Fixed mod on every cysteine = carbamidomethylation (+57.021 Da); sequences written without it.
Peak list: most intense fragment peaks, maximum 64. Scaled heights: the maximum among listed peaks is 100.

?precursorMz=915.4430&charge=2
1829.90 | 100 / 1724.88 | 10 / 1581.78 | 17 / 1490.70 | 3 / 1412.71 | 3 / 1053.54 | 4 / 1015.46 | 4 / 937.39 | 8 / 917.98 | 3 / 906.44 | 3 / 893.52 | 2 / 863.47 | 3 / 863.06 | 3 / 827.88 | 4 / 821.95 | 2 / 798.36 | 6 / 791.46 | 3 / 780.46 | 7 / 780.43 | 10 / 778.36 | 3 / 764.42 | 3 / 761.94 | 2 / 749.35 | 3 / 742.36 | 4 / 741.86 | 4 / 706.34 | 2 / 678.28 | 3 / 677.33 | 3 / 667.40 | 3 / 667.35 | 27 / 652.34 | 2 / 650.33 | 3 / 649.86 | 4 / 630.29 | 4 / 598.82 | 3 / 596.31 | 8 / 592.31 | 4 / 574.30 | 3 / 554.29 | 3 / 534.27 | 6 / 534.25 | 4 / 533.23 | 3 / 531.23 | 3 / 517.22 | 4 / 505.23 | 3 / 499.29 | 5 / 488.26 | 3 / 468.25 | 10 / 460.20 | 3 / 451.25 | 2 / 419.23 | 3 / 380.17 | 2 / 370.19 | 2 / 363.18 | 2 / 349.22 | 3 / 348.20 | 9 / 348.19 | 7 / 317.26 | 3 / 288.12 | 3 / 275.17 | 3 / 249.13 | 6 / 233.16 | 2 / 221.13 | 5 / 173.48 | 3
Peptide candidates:
#1 TFVADGGECLIAQSYAK (very high)
Molecular formula: C80H124N20O27S | Calculated monoisotopic mass: 1828.8666 Da | Precursor error: +2.7 ppm | Share of listed intensity explained: 62% | Bond coverage: 10 of 16 | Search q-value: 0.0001
Explained peaks:
468.25 → y4
596.31 → y5 +Q
667.35 → y6 +A
780.43 → y7 +I
893.52 → y8 +L
1053.54 → y9 +C
706.34 → y13^2+
741.86 → y14^2+ +A
1581.78 → y15 +V
249.13 → b2 +TF
348.20 → b3 +V
419.23 → b4 +A
534.27 → b5 +D
937.39 → b9
650.33 → y6-NH3
630.29 → b7-H2O
221.13 → a2
906.44 → precursor-H2O^2+
1829.90 → precursor
742.36 → y14^2+ 13C

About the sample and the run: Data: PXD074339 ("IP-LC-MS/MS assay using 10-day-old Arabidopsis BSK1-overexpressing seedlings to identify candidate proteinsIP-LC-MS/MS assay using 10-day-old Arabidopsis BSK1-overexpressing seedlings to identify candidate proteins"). Sample species: Arabidopsis thaliana. Sample details: material: seedlings; time: 10 days; extract: anti-GFP immunoprecipitation. The peptides result from digestion with trypsin. Spectra were recorded on timsTOF Pro using CID fragmentation.